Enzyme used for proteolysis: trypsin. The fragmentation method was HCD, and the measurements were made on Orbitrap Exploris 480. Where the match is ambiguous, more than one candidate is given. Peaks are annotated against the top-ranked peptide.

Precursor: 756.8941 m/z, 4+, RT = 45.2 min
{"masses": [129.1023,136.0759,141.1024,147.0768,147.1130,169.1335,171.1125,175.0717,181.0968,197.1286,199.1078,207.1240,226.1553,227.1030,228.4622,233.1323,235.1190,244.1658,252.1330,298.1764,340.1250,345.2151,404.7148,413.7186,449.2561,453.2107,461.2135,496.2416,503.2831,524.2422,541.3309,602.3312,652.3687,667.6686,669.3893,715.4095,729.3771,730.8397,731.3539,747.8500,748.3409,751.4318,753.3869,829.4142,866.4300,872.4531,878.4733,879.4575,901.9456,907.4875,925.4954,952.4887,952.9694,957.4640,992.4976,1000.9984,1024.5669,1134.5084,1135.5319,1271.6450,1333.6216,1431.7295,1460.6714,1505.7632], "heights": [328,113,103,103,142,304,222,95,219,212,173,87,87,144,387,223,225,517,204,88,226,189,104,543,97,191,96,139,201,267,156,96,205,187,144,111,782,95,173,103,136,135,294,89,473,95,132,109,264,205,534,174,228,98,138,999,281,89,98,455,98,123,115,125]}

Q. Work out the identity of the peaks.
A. y1 +K (147.1130); y2 +P (244.1658); y3 +T (345.2151); y5 +PV (541.3309); y6 +Q (669.3893); y12 (1271.6450); y14 +PH (1505.7632); y14++ (753.3869); y16++ +PE (866.4300); y17++ +A (901.9456); y19++ +PT (1000.9984); y19+++ (667.6686); b2 +SS (175.0717); b5 +VKT (503.2831); b7 +PE (729.3771); b8++ +P (413.7186); b9 +V (925.4954); b10 +V (1024.5669); y1-H2O (129.1023); y2-H2O (226.1553); y6-NH3 (652.3687); y19-NH3++ (992.4976); b8-H2O++ (404.7148); b9-H2O (907.4875); a2 (147.0768); int. PV-CO (169.1335); int. TP-CO (171.1125); int. TP-H2O (181.0968); int. PV (197.1286); int. TP (199.1078); int. PH-CO (207.1240); int. PE (227.1030); int. PH (235.1190); int. VPT (298.1764); int. PEPH (461.2135); int. PTAPE (496.2416)

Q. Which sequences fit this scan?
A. SSVKTPEPVVPTAPEPHPTTSTDQPVTPK 99%
Another precursor seems to contribute: SDHLAPSKPADAAQYLQQQAK, charge 3, m/z 756.39; its peaks: b3 (340.1250); b4 (453.2107); b5 (524.2422); y6 (715.4095); y7 (878.4733); y13 (1431.7295)